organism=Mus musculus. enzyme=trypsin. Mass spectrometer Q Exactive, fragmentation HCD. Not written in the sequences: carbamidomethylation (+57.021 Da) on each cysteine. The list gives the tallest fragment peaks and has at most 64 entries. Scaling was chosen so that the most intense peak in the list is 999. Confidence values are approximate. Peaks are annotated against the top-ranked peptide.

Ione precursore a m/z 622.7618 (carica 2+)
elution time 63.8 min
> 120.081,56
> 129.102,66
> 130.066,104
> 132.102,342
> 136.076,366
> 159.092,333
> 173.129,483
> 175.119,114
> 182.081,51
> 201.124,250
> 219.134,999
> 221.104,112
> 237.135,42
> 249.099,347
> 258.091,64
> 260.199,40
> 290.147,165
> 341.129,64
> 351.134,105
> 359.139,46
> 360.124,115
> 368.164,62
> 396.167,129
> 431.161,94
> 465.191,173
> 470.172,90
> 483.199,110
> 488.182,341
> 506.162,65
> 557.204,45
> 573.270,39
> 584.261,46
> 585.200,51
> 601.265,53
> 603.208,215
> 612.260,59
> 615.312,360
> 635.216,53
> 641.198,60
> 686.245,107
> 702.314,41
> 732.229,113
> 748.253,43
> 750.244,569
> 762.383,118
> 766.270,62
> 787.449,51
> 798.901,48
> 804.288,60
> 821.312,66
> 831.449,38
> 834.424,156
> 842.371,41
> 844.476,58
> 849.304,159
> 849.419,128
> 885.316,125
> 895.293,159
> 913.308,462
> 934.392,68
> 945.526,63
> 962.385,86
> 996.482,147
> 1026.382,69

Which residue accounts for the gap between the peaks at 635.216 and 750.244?
Difference 115.028, in line with aspartate (D) (residue mass 115.027).

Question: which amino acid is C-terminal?
L/I, leucine or isoleucine.

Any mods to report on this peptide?
Yes, it carries oxidation on M1.

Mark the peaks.
132.10 -> y1; 136.08 -> immonium Y; 201.12 -> y2-H2O; 219.13 -> y2; 341.13 -> b3-CH4SO; 359.14 -> internal PCT; 488.18 -> internal PCTE; 603.21 -> internal PCTED; 635.22 -> b5; 686.25 -> b6-CH4SO; 732.23 -> b6-H2O; 750.24 -> b6; 766.27 -> internal PCTEDY; 849.30 -> b7-CH4SO; 885.32 -> a7; 895.29 -> b7-H2O; 913.31 -> b7; 1026.38 -> b8

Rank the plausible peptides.
M(+15.99)PCTEDYLSL
Certainty: 95%
Close rivals: MP(+15.99)CTEDYLSL (prob. 5%)
The site of the modification is ambiguous.

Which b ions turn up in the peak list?
b5, b6, b7 and b8.

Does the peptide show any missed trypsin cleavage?
No.

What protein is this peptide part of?
Albumin (ALB, P02769, Bos taurus), residues 469 to 478.

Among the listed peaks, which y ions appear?
y1 and y2.